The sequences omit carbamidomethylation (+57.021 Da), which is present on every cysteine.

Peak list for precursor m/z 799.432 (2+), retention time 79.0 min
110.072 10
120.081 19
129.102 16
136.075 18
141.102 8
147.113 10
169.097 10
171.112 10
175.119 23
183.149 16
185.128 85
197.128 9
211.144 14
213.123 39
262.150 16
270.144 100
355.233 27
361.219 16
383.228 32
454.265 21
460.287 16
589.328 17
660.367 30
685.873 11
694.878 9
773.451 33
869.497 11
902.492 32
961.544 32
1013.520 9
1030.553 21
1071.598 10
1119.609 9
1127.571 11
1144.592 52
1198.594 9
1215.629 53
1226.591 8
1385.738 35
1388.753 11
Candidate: (+26.02)-SVGLANQELAEVVSR - 70%
Precursor neutral mass: 1596.849 Da
Peak annotations:
110.072 10 unknown
120.081 19 unknown
129.102 16 unknown
136.075 18 unknown
141.102 8 unknown
147.113 10 unknown
169.097 10 unknown
171.112 10 int. GL
175.119 23 y1
183.149 16 unknown
185.128 85 a2
197.128 9 unknown
211.144 14 unknown
213.123 39 b2
262.150 16 y2
270.144 100 b3
355.233 27 a4
361.219 16 y3
383.228 32 b4
454.265 21 b5
460.287 16 y4
589.328 17 y5
660.367 30 y6
685.873 11 unknown
694.878 9 unknown
773.451 33 y7
869.497 11 unknown
902.492 32 y8
961.544 32 unknown
1013.520 9 y9-NH3
1030.553 21 y9
1071.598 10 unknown
1119.609 9 unknown
1127.571 11 y10-NH3
1144.592 52 y10
1198.594 9 y11-NH3
1215.629 53 y11
1226.591 8 unknown
1385.738 35 y13
1388.753 11 unknown

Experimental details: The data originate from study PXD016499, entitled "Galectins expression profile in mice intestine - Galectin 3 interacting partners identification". The sample under study is from Mus musculus. The study asks whether glycolipid- and galectin-driven (GL-Lect) endocytosis operates in mouse intestinal enterocytes. Galectins in jejunum enterocyte lysates were enriched with lactose beads and identified by MS. His-tagged galectin-3 bound to jejunum (versus PBS alone) was pulled down with Ni-NTA to identify its binding partners. Recorded for this sample: strain: C57BL/6; material: jejunum enterocytes. Proteolysis was carried out with trypsin. Fragmentation used: HCD.